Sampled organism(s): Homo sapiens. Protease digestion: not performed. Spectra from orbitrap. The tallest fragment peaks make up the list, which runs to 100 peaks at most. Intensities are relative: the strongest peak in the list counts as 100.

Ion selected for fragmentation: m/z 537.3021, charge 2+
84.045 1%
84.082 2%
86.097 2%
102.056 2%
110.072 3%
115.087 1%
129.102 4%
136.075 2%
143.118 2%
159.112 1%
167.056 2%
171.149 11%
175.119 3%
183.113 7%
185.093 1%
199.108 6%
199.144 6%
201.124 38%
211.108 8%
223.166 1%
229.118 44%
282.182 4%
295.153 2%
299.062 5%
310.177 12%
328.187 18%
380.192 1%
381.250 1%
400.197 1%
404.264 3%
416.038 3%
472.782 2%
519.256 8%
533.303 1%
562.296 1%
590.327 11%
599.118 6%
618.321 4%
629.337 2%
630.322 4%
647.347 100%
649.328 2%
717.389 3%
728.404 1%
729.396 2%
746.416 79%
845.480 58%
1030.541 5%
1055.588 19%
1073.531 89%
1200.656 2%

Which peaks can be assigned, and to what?
84.05 (E-H2O immonium) | 84.08 (K-NH3 immonium) | 102.06 (a_1) | 129.10 (y_1-H2O) | 171.15 (VV-CO internal) | 199.14 (VV internal) | 201.12 (a_2) | 211.11 (b_2-H2O) | 229.12 (b_2) | 310.18 (b_3-H2O) | 328.19 (b_3) | 400.20 (GGER internal) | 404.26 (y_3) | 472.78 (y_9++) | 533.30 (y_4) | 590.33 (y_5) | 629.34 (y_6-H2O) | 630.32 (y_6-NH3) | 647.35 (y_6) | 728.40 (y_7-H2O) | 729.40 (y_7-NH3) | 746.42 (y_7) | 845.48 (y_8)

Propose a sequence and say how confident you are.
EVVVGGERTK
Conf.: confident

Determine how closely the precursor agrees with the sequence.
m/z calculated: 537.3011. Resulting error: +1.8 ppm.

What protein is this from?
Protein-associating with the carboxyl-terminal domain of ezrin (SCYL3, Q8IZE3), residues 410 to 419.